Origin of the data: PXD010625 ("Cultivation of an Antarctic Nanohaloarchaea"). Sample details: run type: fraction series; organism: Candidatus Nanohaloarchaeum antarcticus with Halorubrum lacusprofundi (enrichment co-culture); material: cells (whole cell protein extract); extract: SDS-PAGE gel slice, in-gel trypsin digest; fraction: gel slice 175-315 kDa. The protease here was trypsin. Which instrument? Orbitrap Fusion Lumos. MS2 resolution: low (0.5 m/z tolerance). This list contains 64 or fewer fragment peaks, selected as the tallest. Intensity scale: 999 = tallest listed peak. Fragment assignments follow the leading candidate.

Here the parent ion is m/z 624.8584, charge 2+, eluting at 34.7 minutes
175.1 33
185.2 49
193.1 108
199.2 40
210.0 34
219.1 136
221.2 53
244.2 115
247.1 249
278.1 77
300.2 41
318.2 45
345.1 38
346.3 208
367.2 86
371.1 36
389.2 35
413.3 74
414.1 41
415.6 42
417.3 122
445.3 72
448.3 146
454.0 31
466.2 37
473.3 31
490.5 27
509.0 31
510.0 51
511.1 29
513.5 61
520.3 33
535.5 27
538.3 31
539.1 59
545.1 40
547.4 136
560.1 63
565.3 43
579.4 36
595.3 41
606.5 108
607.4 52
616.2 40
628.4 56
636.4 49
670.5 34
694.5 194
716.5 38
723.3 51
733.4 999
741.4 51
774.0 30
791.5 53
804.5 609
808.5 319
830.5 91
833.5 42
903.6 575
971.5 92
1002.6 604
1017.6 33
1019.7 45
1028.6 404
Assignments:
| m/z | ion |
|---|---|
| 175.1 | y(1) |
| 466.2 | y(4) |
| 579.4 | y(5) |
| 636.4 | y(6) |
| 733.4 | y(7) |
| 367.2 | y(7)^2 |
| 804.5 | y(8) |
| 903.6 | y(9) |
| 1002.6 | y(10) |
| 247.1 | b(2) |
| 346.3 | b(3) |
| 445.3 | b(4) |
| 670.5 | b(7) |
| 448.3 | y(4)-H2O |
| 716.5 | y(7)-NH3 |
| 595.3 | b(6)-H2O |
| 219.1 | a(2) |
| 318.2 | a(3) |
| 417.3 | a(4) |
Proposed peptides:
- FVVVAPGIGAYR (almost certain, 99%)
Modifications: none | Mass error: -0.3 ppm | Measured neutral mass: 1247.702 Da | Stretches of unproven order: F1-V2, G9-Y11